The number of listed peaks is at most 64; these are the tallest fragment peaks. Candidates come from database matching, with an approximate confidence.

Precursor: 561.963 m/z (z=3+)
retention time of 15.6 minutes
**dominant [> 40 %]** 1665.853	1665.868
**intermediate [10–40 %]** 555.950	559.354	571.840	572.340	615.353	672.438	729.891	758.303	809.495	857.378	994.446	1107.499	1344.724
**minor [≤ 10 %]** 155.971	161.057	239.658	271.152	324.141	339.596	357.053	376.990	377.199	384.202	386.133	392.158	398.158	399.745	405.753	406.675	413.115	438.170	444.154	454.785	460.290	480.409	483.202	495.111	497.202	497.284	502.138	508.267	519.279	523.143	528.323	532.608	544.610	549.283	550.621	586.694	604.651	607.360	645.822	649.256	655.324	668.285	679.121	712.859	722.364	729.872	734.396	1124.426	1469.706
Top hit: QPNDSSFVHLVTALR
Estimated probability: 0.99
Modifications: none
Cleavages seen: 11 of 14
Observed mass: 1682.867 Da
Order taken from the database: T12-R15
Peak labels: {"384.202": "internal-FVH", "438.170": "b4-NH3", "454.785": "y8++", "460.290": "y4", "497.284": "internal-FVHL", "519.279": "y14+++", "528.323": "y9++", "559.354": "y5", "571.840": "y10++", "572.340": "y10++ 13C", "615.353": "y11++", "672.438": "y6", "729.891": "y13++", "758.303": "b7-H2O", "809.495": "y7", "857.378": "b8-H2O", "994.446": "b9-H2O", "1344.724": "y12"}

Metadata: Proteins were cut into peptides with trypsin. Note that the data were acquired on timsTOF Pro with CID fragmentation.